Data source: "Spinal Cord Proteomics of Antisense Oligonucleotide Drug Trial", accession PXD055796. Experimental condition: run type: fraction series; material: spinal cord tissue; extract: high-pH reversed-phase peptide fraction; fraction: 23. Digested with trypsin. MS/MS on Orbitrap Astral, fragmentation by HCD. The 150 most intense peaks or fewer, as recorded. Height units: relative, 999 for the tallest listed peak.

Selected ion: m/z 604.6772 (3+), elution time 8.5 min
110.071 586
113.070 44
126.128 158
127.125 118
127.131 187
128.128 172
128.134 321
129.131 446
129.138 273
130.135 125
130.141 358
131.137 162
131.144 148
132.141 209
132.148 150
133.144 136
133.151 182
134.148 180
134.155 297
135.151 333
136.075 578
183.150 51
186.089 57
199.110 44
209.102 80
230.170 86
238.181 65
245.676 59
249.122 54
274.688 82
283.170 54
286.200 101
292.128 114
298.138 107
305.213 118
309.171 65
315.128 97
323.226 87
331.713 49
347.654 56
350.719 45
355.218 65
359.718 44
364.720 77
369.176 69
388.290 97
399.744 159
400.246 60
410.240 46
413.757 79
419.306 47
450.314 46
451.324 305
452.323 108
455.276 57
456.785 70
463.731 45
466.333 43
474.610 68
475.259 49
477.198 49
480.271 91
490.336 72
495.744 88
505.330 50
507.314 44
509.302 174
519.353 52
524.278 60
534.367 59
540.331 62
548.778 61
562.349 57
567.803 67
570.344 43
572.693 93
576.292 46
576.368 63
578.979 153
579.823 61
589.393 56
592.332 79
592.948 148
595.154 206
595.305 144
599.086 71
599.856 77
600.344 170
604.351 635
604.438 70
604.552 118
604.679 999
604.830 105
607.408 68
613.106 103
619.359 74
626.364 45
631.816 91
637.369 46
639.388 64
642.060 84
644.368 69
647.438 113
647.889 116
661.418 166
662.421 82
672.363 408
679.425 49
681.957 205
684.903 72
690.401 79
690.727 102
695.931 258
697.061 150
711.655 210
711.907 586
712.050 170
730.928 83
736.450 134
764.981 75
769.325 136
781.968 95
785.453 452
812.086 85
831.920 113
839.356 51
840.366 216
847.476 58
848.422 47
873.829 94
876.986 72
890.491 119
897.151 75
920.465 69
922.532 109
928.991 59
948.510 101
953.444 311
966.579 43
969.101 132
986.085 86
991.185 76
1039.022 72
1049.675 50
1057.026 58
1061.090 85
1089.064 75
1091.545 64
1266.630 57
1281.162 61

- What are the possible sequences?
    [+304.2071]-GFYIYQEGVK[+304.2071], 99%

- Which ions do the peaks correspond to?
  reporter ion: 126.128
reporter ion: 127.125
reporter ion: 127.131
reporter ion: 128.128
reporter ion: 128.134
reporter ion: 129.131
reporter ion: 129.138
reporter ion: 130.135
reporter ion: 130.141
reporter ion: 131.137
reporter ion: 131.144
reporter ion: 132.141
reporter ion: 132.148
reporter ion: 133.144
reporter ion: 133.151
reporter ion: 134.148
reporter ion: 134.155
reporter ion: 135.151
Y immonium: 136.075
tag ion: 305.213
b2: 509.302
y3-H2O: 589.393
p 3+: 604.679
y3: 607.408
a3: 644.368
b3: 672.363
y4: 736.450
b4: 785.453
y5-NH3: 847.476
b5: 948.510

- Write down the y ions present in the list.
  y3 and y4.

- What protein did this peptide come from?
  Trifunctional enzyme subunit alpha, mitochondrial (HADHA, P40939), residues 635 to 644.

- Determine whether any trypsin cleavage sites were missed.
  The peptide contains none.

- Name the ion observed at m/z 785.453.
  m/z 785.453 represents b4, namely the first 4 residues (GFYI), charge 1+.